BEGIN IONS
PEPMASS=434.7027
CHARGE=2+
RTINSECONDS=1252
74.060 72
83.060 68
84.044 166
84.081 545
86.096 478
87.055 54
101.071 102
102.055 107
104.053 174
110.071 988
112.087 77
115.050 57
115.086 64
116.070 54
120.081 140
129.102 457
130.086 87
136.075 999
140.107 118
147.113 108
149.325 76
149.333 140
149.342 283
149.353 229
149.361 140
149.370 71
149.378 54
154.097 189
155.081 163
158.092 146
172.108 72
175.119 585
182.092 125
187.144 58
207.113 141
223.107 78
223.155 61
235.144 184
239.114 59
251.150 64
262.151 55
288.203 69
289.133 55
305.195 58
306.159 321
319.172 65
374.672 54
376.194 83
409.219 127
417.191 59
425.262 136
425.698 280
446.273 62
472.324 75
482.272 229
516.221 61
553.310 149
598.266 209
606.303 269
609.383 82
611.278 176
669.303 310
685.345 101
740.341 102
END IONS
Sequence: QAAYEMR (prob. 0.99)
Modifications: none
Molecular formula: C36H57N11O12S
Calculated monoisotopic mass: 867.3909 Da
Mass error: -0.0 ppm
Explained intensity: 35%
Bonds covered: 5 of 6
Protein: 5'-3' exoribonuclease 2 (XRN2, Q9H0D6)
Taxon: Homo sapiens
Measured neutral mass: 867.391 Da
Order not fixed by the main ion series: Y4-E5
Fragment matches: 136.08: Y immonium, 175.12: y1, 306.16: y2, 669.30: y5, 425.70: prec-H2O++, 598.27: y4, 104.05: M immonium, 84.04: E-H2O immonium, 158.09: y1-NH3, 182.09: b2-H2O, 102.06: E immonium, 101.07: a1, 740.34: y6, 112.09: R-NH3 immonium, 172.11: a2, 417.19: y3-H2O, 289.13: y2-NH3
Apparently also in the isolation window: RLPDAHSDYAR, charge 3, m/z 434.22; its peaks: 409.22: y3, 482.27: b4, 553.31: b5, 611.28: y5

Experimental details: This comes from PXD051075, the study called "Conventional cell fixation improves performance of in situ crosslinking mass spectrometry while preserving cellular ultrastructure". Organisms in this study: Escherichia coli and Homo sapiens. The study tests whether pre-fixing cells with 4% formaldehyde, optionally followed by Triton X-100 permeabilization, preserves cell structure and improves in situ protein labeling and crosslinking for crosslinking mass spectrometry. These runs are monovalent NHS-ester labeling experiments in A549 lung carcinoma cells, comparing live cells with formaldehyde-fixed and fixed plus permeabilized cells, to measure the percent of the proteome labeled. Sample details: strain: A549; material: cells; treatment: no fixation; dose: 1 mM labeling reagent; time: 30 min labeling; medium: Ham's F-12K with 10% FBS. The digestion used trypsin. The measurements used Orbitrap Eclipse as the mass spectrometer and HCD for fragmentation.